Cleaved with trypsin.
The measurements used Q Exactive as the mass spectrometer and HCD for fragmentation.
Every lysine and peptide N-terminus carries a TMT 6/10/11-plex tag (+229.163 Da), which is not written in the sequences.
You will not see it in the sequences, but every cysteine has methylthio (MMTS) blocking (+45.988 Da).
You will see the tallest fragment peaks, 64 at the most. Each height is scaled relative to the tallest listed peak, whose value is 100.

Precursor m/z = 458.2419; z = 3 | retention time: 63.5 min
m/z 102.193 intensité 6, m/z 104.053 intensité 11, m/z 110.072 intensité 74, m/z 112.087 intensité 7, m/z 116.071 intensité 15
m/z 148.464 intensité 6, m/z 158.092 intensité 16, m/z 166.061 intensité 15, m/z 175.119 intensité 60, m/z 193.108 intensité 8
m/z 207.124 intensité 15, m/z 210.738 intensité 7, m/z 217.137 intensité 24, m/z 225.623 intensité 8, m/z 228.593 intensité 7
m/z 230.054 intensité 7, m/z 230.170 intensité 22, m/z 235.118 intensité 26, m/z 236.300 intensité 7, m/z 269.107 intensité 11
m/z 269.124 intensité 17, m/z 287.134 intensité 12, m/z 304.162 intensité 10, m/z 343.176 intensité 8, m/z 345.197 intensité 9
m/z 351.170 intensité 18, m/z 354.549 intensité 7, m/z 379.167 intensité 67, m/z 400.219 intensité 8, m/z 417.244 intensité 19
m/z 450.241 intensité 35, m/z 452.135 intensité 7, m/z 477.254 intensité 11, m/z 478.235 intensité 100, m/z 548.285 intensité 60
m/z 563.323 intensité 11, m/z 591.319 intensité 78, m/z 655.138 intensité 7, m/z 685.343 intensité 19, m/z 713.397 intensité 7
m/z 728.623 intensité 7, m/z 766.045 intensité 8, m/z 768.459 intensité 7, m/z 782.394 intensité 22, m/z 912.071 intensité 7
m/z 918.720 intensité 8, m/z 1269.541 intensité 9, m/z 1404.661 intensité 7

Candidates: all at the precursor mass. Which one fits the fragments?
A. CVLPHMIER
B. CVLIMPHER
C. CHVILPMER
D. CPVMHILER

The peptide is CVLPHMIER (A). Matched b and y ions: 10 for A, 6 for B, 3 for C and 4 for D.

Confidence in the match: near certain
Peaks accounted for:
- y1+, 175.119
- y2+, 304.162
- y3+, 417.244
- y4+, 548.285
- y5+, 685.343
- y5++, 343.176
- y6+, 782.394
- b1+, 379.167
- b2+, 478.235
- b3+, 591.319
- y1-NH3+, 158.092
- y2-NH3+, 287.134
- y3-NH3+, 400.219
- a1+, 351.170
- a2+, 450.241
- a3+, 563.323
- PH-CO internal, 207.124
- PH internal, 235.118
- HM internal, 269.107
- M immonium, 104.053
- H immonium, 110.072
- R-NH3 immonium, 112.087
- intact tag, 230.170